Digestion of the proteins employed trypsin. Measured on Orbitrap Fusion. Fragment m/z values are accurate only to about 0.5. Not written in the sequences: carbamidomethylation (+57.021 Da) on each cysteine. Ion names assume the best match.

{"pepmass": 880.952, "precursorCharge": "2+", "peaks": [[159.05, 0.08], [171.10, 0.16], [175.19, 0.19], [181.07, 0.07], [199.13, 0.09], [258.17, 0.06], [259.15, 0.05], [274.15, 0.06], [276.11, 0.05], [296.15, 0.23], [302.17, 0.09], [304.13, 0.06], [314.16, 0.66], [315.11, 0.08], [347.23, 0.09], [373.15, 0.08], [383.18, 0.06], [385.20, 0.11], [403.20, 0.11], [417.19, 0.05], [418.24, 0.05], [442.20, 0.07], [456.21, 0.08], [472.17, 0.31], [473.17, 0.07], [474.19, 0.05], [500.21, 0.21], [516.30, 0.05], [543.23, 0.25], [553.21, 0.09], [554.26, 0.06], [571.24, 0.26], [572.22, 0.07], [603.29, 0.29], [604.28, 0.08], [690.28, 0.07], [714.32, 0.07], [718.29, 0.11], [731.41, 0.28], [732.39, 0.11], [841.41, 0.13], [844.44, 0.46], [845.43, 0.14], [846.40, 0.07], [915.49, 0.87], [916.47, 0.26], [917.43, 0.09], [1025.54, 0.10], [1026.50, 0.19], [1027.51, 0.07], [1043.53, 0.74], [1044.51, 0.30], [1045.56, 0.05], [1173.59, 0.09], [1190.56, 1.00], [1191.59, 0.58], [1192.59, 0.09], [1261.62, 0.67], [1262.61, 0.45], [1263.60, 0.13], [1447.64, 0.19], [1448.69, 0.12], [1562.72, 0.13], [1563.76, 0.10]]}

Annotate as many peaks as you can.
175.19 y1, 304.13 y2, 403.20 y3, 516.30 y4, 603.29 y5, 731.41 y6, 844.44 y7, 915.49 y8, 1043.53 y9, 1190.56 y10, 1261.62 y11, 1447.64 y12, 1562.72 y13, 199.13 b2, 314.16 b3, 500.21 b4, 571.24 b5, 718.29 b6, 385.20 y3-H2O, 714.32 y6-NH3, 1025.54 y9-H2O, 1026.50 y9-NH3, 1173.59 y10-NH3, 181.07 b2-H2O, 296.15 b3-H2O, 553.21 b5-H2O, 171.10 a2, 472.17 a4, 543.23 a5, 690.28 a6, 159.05 imm W, 572.22 b5 iso1, 604.28 y5 iso1, 732.39 y6 iso1, 845.43 y7 iso1, 916.47 y8 iso1, 1027.51 y9-NH3 iso1, 1044.51 y9 iso1, 1191.59 y10 iso1, 1262.61 y11 iso1, 1448.69 y12 iso1, 1563.76 y13 iso1

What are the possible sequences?
PTDWAFQALQSLVER
How sure: 0.99

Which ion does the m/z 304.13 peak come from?
What appears at m/z 304.13 is y2, namely the last 2 residues (ER), charge 1+.

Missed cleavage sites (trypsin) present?
Zero.

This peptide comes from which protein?
Carbohydrate-selective porin OprB (Tery_1234, Q116J0), residues 125 to 139; it is shared, with other genes numbering 3.